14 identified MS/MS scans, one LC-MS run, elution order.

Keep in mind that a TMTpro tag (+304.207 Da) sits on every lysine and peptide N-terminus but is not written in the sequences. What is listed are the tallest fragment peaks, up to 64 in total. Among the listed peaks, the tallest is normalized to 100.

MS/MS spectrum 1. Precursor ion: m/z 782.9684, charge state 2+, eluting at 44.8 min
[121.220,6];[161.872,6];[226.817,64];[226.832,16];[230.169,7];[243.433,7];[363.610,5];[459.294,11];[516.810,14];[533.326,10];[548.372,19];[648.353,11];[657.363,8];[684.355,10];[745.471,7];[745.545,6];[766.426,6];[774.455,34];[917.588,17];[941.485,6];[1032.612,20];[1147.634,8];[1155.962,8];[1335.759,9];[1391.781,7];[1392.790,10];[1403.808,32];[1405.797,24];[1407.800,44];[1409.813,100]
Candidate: LDDVNRPK
How sure: 95%
Chemical formula: C56[13C]14H119N15[15N]4O20; Explained intensity: 27%; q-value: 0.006
Marked peaks: 774.46 precursor-NH3++; 1032.61 y(6); 548.37 y(2); 917.59 y(5); 516.81 y(6)++; 459.29 y(5)++; 648.35 b(3); 533.33 b(2); 1147.63 y(7)

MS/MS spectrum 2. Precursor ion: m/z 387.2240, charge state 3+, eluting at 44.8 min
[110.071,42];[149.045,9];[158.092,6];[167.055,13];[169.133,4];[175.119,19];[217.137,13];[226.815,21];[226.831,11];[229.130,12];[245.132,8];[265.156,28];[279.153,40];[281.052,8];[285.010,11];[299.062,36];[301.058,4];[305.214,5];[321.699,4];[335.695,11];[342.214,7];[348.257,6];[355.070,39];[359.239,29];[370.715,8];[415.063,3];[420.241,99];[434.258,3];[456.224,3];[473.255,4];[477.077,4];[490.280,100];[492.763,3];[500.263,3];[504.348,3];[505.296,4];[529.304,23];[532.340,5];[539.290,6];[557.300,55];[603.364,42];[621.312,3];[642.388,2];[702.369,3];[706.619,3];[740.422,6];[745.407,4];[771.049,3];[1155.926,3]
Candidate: DHILAMR
How sure: 85%
Chemical formula: C44[13C]7H87N13[15N]2O13S; Explained intensity: 60%; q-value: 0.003
Marked peaks: 490.28 y(4); 420.24 b(1); 557.30 b(2); 603.36 y(5); 110.07 immonium H; 279.15 b(2)++; 529.30 a(2); 175.12 y(1); 335.70 b(3)++; 370.72 y(6)++; 740.42 y(6); 539.29 b(2)-H2O; 158.09 y(1)-NH3; 305.21 tag ion; 473.26 y(4)-NH3; 642.39 a(3)

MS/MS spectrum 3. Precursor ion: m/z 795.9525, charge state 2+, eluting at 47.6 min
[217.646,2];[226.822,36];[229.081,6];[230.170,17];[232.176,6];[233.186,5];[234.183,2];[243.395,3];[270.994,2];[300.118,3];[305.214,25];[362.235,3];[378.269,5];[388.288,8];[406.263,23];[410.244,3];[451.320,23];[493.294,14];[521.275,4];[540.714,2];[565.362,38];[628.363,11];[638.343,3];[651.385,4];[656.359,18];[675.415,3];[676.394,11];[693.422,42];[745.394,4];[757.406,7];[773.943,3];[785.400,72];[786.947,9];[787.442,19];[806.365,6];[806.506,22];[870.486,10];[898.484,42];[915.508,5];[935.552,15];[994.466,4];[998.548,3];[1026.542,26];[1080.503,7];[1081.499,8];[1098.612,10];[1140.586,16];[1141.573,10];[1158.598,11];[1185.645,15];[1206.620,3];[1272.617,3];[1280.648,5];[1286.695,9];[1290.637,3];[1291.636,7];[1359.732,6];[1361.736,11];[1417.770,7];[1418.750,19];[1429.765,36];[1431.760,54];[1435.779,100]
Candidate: TSYEIQNK
How sure: 99%
Chemical formula: C58[13C]14H117N13[15N]4O22; Explained intensity: 53%; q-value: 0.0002
Marked peaks: 785.40 b(4); 693.42 y(3); 898.48 b(5); 565.36 y(2); 1026.54 b(6); 305.21 tag ion; 451.32 y(1); 406.26 b(1); 806.51 y(4); 787.44 precursor-NH3++; 656.36 b(3); 1140.59 b(7); 1185.65 y(7); 935.55 y(5); 493.29 b(2); 628.36 a(3); 676.39 y(3)-NH3; 870.49 a(5); 1098.61 y(6); 786.95 precursor-H2O++; 757.41 a(4); 378.27 a(1); 998.55 a(6); 675.42 y(3)-H2O; 638.34 b(3)-H2O

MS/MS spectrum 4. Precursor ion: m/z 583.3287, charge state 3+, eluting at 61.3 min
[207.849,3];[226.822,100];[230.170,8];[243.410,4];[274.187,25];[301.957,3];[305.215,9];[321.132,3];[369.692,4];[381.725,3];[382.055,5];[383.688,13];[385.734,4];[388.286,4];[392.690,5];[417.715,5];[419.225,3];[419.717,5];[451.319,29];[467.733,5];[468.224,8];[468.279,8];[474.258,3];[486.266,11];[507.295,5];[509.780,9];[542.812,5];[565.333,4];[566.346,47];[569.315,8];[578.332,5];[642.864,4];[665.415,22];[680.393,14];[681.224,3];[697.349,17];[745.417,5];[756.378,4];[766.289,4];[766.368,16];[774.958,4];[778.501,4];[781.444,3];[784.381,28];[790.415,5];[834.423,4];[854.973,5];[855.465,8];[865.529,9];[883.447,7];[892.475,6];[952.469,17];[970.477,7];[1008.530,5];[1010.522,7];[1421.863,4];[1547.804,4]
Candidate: YDNSVSLVDK
How sure: 99%
Chemical formula: C65[13C]14H128N14[15N]4O25; Explained intensity: 38%; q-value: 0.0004
Marked peaks: 566.35 y(2); 451.32 y(1); 784.38 b(4); 665.42 y(3); 952.47 b(6)-H2O; 697.35 b(3); 766.37 b(4)-H2O; 305.22 tag ion; 865.53 y(5); 468.28 b(1); 970.48 b(6); 883.45 b(5); 778.50 y(4)

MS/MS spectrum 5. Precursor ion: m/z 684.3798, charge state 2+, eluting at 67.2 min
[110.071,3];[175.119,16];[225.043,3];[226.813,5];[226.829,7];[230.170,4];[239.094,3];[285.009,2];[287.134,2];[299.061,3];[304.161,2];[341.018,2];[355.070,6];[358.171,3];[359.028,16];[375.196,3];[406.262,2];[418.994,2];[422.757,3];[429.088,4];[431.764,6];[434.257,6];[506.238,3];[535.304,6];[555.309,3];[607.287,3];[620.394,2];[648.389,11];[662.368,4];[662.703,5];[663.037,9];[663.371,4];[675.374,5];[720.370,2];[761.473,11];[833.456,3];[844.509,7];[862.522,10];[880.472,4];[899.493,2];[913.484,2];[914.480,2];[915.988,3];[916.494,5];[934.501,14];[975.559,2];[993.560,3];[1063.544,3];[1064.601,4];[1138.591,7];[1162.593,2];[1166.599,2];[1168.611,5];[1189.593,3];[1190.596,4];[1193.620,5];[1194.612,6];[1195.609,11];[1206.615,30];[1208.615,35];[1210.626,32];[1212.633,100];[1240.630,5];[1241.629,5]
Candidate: ETLLTMAER
How sure: 99%
Chemical formula: C52[13C]7H103N13[15N]2O19S; Explained intensity: 25%; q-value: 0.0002
Marked peaks: 175.12 y(1); 934.50 y(8); 648.39 b(3); 761.47 b(4); 862.52 b(5); 844.51 b(5)-H2O; 434.26 b(1); 535.30 b(2); 675.37 precursor-H2O++; 916.49 y(8)-H2O; 1064.60 b(7); 607.29 y(5); 993.56 b(6); 833.46 y(7); 358.17 y(3)-NH3; 375.20 y(3); 506.24 y(4); 304.16 y(2); 406.26 a(1); 720.37 y(6); 287.13 y(2)-NH3; 620.39 a(3)

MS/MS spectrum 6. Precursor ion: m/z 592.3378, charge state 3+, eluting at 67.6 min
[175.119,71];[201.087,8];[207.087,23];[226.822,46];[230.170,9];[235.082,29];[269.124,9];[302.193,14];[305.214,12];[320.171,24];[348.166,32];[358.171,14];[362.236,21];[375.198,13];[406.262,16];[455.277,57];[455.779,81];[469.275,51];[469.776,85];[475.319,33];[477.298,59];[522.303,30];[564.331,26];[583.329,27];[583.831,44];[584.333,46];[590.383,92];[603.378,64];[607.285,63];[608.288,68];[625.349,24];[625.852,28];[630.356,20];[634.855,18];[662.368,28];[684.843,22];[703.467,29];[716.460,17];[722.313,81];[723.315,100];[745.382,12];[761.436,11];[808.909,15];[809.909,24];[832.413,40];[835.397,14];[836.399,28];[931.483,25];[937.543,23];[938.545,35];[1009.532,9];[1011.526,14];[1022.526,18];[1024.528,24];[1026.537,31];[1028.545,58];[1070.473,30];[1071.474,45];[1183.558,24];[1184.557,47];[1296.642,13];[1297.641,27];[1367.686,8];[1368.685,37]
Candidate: GIQLQVSDAELAAR
How sure: 90%
Chemical formula: C70[13C]7H132N20[15N]2O25; Explained intensity: 15%; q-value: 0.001
Marked peaks: 175.12 y(1); 603.38 b(3); 832.41 y(8); 475.32 b(2); 931.48 y(9); 362.24 b(1); 630.36 y(6); 716.46 b(4); 305.21 tag ion; 745.38 y(7)

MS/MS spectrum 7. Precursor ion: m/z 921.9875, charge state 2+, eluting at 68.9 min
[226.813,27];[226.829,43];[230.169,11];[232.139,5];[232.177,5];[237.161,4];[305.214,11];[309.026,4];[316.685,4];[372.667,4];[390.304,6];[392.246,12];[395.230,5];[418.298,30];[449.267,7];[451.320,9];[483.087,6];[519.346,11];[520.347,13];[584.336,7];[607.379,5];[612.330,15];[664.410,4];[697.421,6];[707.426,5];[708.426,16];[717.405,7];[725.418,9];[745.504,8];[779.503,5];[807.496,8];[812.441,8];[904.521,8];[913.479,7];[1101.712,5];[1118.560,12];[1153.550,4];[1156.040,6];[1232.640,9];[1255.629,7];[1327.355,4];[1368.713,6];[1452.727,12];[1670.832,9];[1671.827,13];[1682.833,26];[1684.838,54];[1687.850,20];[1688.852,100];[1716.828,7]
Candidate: SGYISQGEQLMIGR
How sure: 90%
Chemical formula: C73[13C]7H132N20[15N]2O25S; Explained intensity: 17%; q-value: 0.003
Marked peaks: 612.33 b(3); 1118.56 y(10); 392.25 b(1); 305.21 tag ion; 725.42 b(4); 812.44 b(5); 717.41 y(6); 449.27 b(2); 913.48 precursor-NH3++; 584.34 a(3); 697.42 a(4); 232.14 y(2)

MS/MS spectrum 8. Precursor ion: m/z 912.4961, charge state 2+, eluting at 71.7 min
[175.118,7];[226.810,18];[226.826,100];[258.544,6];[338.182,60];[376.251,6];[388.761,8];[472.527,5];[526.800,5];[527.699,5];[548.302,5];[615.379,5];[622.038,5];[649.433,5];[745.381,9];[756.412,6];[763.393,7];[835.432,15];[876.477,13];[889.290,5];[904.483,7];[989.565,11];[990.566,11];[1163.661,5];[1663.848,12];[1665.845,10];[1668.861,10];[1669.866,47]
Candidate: NENTLLPATLDYR
How sure: 99%
Chemical formula: C74[13C]7H131N19[15N]2O26; Explained intensity: 34%; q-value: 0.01
Marked peaks: 338.18 y(2); 835.43 y(7); 876.48 b(5); 990.57 b(6) isotope; 989.57 b(6); 745.38 b(4)-H2O; 763.39 b(4); 175.12 y(1); 548.30 b(2)

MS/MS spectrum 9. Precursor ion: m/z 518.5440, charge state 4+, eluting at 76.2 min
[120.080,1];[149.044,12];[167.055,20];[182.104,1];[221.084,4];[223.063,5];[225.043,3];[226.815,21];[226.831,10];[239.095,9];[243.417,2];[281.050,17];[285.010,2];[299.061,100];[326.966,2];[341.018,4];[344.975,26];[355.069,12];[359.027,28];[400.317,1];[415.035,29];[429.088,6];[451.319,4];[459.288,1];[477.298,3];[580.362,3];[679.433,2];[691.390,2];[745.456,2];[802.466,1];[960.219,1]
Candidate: ATPVELDFSQVEK
How sure: 90%
Chemical formula: C81[13C]14H153N17[15N]4O29; Explained intensity: 4%; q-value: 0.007
Marked peaks: 451.32 y(1); 580.36 y(2); 477.30 b(2); 679.43 y(3); 120.08 immonium F; 459.29 b(2)-H2O; 802.47 b(5)

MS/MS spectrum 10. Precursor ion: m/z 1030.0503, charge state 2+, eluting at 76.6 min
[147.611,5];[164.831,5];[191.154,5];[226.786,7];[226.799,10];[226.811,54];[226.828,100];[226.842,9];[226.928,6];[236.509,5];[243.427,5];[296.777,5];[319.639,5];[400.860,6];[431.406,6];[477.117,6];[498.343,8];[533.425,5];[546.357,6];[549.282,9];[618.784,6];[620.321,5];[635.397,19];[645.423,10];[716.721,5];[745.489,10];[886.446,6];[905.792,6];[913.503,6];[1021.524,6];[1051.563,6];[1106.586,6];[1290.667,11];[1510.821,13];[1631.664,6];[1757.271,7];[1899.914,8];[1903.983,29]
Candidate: EDAQFITWEHPLIR
How sure: 90%
Chemical formula: C89[13C]7H144N22[15N]2O26; Explained intensity: 17%; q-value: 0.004
Marked peaks: 635.40 y(5); 1510.82 y(12); 549.28 b(2); 498.34 y(4); 1051.56 y(8); 886.45 b(12)++; 1021.52 precursor-NH3++; 620.32 b(3)

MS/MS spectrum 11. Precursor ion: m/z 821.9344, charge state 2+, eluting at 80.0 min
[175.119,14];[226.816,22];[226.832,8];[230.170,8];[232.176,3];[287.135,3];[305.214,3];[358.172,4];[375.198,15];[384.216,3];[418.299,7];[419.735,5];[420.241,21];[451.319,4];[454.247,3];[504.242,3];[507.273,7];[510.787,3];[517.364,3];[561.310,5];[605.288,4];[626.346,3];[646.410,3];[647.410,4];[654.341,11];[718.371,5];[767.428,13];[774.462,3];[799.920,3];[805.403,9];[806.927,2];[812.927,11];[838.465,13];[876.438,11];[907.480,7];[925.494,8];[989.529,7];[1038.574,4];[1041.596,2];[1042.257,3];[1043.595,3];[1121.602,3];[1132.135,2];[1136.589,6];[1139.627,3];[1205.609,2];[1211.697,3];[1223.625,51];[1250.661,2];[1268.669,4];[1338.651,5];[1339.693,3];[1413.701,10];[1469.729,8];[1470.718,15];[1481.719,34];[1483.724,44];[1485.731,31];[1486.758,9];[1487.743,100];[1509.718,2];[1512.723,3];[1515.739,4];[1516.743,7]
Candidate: DSFLASLTEAER
How sure: 99%
Chemical formula: C65[13C]7H116N16[15N]2O25; Explained intensity: 40%; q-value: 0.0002
Marked peaks: 1223.63 y(11); 420.24 b(1); 375.20 y(3); 175.12 y(1); 838.47 b(5); 767.43 b(4); 876.44 y(8); 812.93 precursor-H2O++; 654.34 b(3); 805.40 y(7); 925.49 b(6); 907.48 b(6)-H2O; 989.53 y(9); 507.27 b(2); 1136.59 y(10); 718.37 y(6); 358.17 y(3)-NH3; 1038.57 b(7); 1268.67 b(9); 605.29 y(5); 305.21 tag ion; 626.35 a(3); 1139.63 b(8); 504.24 y(4); 1339.69 b(10); 287.14 y(2)-NH3; 1205.61 y(11)-H2O; 1250.66 b(9)-H2O

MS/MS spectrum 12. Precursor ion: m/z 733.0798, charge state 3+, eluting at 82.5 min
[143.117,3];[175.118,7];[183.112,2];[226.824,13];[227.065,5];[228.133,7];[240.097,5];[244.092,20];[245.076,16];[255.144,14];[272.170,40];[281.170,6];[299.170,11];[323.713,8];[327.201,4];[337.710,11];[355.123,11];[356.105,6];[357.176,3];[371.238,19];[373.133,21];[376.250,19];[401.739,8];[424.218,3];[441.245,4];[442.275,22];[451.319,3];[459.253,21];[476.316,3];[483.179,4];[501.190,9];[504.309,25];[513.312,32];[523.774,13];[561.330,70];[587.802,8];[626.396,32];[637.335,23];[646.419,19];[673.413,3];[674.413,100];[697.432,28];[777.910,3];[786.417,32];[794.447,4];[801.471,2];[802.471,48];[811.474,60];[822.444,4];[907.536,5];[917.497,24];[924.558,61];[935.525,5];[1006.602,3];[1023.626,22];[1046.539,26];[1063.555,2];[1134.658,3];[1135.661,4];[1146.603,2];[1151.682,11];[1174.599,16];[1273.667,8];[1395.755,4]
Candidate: AQGIQDEQVLNALAAVPR
How sure: 99%
Chemical formula: C89[13C]7H162N26[15N]2O30; Explained intensity: 81%; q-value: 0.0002
Marked peaks: 674.41 b(4); 561.33 b(3); 924.56 y(9); 811.47 y(8); 802.47 b(5); 272.17 y(2); 513.31 y(5); 626.40 y(6); 697.43 y(7); 1046.54 b(7); 504.31 b(2); 917.50 b(6); 1023.63 y(10); 442.28 y(4); 373.13 QDE internal; 244.09 QD internal; 646.42 a(4); 371.24 y(3); 376.25 b(1); 1174.60 b(8); 245.08 DE internal; 255.14 y(2)-NH3; 299.17 QGI internal; 1151.68 y(11); 355.12 QDE-H2O internal; 501.19 QDEQ internal; 1273.67 b(9); 175.12 y(1); 228.13 QV internal; 227.07 DE-H2O internal; 907.54 y(9)-NH3; 1395.76 y(13); 1135.66 y(11)-NH3 isotope; 794.45 y(8)-NH3; 327.20 VLN internal; 1134.66 y(11)-NH3; 1006.60 y(10)-NH3; 357.18 IQD internal; 476.32 a(2); 1146.60 a(8)

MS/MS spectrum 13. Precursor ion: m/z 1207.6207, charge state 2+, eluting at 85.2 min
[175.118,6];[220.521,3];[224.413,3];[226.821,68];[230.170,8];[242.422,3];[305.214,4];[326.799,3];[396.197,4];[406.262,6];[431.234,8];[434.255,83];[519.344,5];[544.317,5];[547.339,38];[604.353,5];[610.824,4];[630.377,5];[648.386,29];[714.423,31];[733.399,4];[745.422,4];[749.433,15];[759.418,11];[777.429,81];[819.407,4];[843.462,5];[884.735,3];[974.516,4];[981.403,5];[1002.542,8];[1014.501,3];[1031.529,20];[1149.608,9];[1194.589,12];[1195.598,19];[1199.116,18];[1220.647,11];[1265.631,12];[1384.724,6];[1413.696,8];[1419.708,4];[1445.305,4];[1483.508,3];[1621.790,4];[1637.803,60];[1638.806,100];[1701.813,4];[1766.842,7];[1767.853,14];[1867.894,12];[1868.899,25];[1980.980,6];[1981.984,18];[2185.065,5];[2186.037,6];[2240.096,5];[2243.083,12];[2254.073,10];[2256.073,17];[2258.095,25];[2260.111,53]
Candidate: EITEPQFAYGMEGLLQQR
How sure: 99%
Chemical formula: C101[13C]7H169N25[15N]2O33S; Explained intensity: 65%; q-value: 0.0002
Marked peaks: 1638.81 y(14) isotope; 434.26 b(1); 777.43 b(4); 1637.80 y(14); 547.34 b(2); 714.42 y(6); 648.39 b(3); 1868.90 y(16) isotope; 1031.53 y(9); 749.43 a(4); 1767.85 y(15) isotope; 1194.59 y(10); 1265.63 y(11); 1867.89 y(16); 759.42 b(4)-H2O; 1220.65 b(8); 1149.61 b(7); 1002.54 b(6); 431.23 y(3); 1766.84 y(15); 406.26 a(1); 175.12 y(1); 1980.98 y(17); 544.32 y(4); 519.34 a(2); 843.46 y(7); 630.38 b(3)-H2O; 2240.10 b(17); 305.21 tag ion; 819.41 y(14)++; 1014.50 y(9)-NH3

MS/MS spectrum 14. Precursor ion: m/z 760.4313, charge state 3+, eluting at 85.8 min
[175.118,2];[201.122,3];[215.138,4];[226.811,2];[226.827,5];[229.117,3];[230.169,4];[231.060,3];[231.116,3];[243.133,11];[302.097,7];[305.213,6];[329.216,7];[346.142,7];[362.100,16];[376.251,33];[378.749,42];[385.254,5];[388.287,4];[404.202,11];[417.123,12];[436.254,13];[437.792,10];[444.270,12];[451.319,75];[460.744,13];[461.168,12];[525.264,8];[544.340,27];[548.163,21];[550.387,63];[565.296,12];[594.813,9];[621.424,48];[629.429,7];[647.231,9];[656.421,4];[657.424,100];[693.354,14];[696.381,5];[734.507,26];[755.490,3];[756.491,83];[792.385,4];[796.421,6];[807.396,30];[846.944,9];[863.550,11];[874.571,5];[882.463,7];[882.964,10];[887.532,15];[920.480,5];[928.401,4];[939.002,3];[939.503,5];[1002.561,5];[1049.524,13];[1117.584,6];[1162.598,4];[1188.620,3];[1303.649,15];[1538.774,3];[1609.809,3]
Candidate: APAIVMDDADLELAVK
How sure: 99%
Chemical formula: C89[13C]14H173N19[15N]4O31S; Explained intensity: 65%; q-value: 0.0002
Marked peaks: 657.42 b(4); 756.49 b(5); 451.32 y(1); 550.39 y(2); 621.42 y(3); 376.25 b(1); 544.34 b(3); 734.51 y(4); 362.10 MDD internal; 1303.65 b(10); 887.53 b(6); 417.12 DDAD internal; 461.17 VMDD internal; 243.13 LE internal; 863.55 y(5); 346.14 VMD internal; 302.10 DDA internal; 629.43 a(4); 1117.58 b(8); 305.21 tag ion; 1002.56 b(7); 215.14 LE-CO internal; 1188.62 b(9); 229.12 DL internal; 231.12 VM internal; 201.12 DL-CO internal; 231.06 DD internal

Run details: The peptides come from proteins digested with trypsin. Acquisition instrument: Orbitrap Fusion Lumos.